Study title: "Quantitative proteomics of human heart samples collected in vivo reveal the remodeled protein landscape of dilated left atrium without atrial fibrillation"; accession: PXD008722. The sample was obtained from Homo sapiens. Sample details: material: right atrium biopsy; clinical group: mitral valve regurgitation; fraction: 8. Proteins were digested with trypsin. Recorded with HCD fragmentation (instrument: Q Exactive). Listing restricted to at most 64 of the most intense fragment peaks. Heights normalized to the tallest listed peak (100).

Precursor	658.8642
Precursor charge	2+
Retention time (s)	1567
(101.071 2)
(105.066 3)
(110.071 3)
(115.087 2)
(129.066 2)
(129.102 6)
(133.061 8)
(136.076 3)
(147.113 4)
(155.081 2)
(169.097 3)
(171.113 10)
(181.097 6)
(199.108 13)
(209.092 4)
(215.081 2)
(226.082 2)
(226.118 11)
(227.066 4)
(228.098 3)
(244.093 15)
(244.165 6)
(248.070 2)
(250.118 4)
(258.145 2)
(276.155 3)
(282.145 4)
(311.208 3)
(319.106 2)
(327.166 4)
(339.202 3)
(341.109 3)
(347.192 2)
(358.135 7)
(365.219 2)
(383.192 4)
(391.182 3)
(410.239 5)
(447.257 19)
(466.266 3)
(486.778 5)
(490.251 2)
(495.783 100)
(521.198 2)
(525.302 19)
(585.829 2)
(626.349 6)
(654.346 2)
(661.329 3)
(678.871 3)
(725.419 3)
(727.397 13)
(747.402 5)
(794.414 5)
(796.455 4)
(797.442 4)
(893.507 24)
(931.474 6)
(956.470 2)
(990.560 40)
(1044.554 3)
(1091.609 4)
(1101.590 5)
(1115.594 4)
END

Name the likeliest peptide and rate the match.
  GAPTPPAVTPPSPK - very high

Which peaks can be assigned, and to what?
101.07 (a2), 129.07 (b2), 129.10 (y1-H2O), 147.11 (y1), 169.10 (internal-AP), 171.11 (internal-AV), 181.10 (internal-PT-H2O), 199.11 (internal-PT), 226.12 (b3), 244.17 (y2), 282.15 (internal-PPS), 327.17 (b4), 365.22 (internal-PPAV), 383.19 (internal-TPPS), 410.24 (y4-H2O), 447.26 (y9++), 466.27 (internal-PPAVT), 486.78 (y10-H2O++), 495.78 (y10++), 525.30 (y5), 585.83 (y12-H2O++), 626.35 (y6), 725.42 (y7), 796.46 (y8), 893.51 (y9), 990.56 (y10), 1091.61 (y11)
Likely interfering peptide: DQNYPGAIAIHHPNVAEK, 3+, precursor 658.67. Ions: 244.09 (b2), 276.16 (y2), 347.19 (y3), 358.14 (b3), 521.20 (b4), 794.41 (y7), 931.47 (y8), 1044.55 (y9), 1115.59 (y10)